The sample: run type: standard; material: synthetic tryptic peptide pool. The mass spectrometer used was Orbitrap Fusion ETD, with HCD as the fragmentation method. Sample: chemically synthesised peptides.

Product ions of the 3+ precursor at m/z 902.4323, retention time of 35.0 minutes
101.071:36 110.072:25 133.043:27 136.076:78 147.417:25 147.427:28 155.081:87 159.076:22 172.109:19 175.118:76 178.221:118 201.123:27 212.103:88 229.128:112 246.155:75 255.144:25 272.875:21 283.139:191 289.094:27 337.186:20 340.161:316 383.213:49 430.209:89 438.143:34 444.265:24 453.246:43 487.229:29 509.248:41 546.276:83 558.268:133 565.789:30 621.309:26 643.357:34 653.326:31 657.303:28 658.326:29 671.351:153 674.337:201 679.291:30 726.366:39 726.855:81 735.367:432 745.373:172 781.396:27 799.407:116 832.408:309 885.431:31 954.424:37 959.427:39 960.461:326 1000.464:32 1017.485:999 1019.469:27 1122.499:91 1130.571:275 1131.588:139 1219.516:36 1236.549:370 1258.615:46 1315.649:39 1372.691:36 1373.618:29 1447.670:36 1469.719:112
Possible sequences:
- PGQFGALGAC(+57.02)YNPGGQLGGASAGAYHAR (0.90)
Modified residues: carbamidomethylation on C10; Calculated mass: 2704.2565 Da; Share of listed intensity explained: 93%; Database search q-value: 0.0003; Observed mass: 2704.275 Da; Order not fixed by the main ion series: P1-G2, G8-A9, G19-A20, G23-A24
What each peak is:
101.071,imm. Q
110.072,imm. H
133.043,imm. C(cam)
136.076,imm. Y
155.081,b(2)
159.076,internal AS
175.118,y(1)
212.103,internal NP
229.128,y(2)-NH3
246.155,y(2)
255.144,a(3)
283.139,b(3)
289.094,internal GAC(+57.02)
340.161,internal PGGQ
383.213,y(3)
430.209,b(4)
438.143,internal C(+57.02)YN
453.246,internal PGGQL
487.229,b(5)
509.248,y(11)^2
546.276,y(4)
558.268,b(6)
565.789,y(12)^2
621.309,y(13)-NH3^2
643.357,a(7)
657.303,y(6)-NH3
658.326,y(14)^2
671.351,b(7)
674.337,y(6)
726.366,y(16)-H2O^2
726.855,y(16)-NH3^2
735.367,y(16)^2
745.373,y(7)
781.396,b(9)-H2O
799.407,b(9)
832.408,y(8)
885.431,y(9)-H2O
959.427,b(10)
960.461,y(10)
1000.464,y(11)-NH3
1017.485,y(11)
1122.499,b(11)
1130.571,y(12)
1131.588,y(12) isotope
1219.516,b(12)-NH3
1236.549,b(12)
1258.615,y(13)
1315.649,y(14)
1372.691,y(15)
1469.719,y(16)